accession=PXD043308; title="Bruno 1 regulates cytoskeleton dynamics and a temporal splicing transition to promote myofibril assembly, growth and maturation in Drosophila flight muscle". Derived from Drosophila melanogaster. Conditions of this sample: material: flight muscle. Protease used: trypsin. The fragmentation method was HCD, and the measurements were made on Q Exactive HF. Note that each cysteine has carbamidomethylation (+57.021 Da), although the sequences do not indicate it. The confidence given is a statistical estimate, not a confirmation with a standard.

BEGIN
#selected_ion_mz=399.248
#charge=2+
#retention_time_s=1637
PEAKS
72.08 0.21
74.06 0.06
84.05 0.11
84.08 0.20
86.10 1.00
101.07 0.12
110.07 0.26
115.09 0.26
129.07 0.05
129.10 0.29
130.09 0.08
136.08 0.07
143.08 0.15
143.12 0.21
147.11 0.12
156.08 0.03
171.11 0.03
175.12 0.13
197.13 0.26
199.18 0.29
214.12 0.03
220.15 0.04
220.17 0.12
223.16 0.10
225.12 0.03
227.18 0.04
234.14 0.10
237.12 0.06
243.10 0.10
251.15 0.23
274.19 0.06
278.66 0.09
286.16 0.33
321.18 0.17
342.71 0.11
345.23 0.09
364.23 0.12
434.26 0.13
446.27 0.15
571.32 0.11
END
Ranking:
1. ILHISSK: high, 99%
Modified residues: none | Chemical formula: C36H64N10O10 | Monoisotopic mass: 796.4807 Da | Matched intensity: 60% | Bond coverage: 6 of 6 | Taxon: Drosophila melanogaster | Order not shown by the fragments: none
Fragment matches: 84.08 imm. K-NH3; 86.10 imm. L/I; 110.07 imm. H; 129.10 y1-H2O; 130.09 y1-NH3; 147.11 y1; 199.18 a2; 223.16 internal-LH-CO; 227.18 b2; 234.14 y2; 251.15 internal-LH; 286.16 y5++; 321.18 y3; 342.71 y6++; 364.23 b3; 434.26 y4; 571.32 y5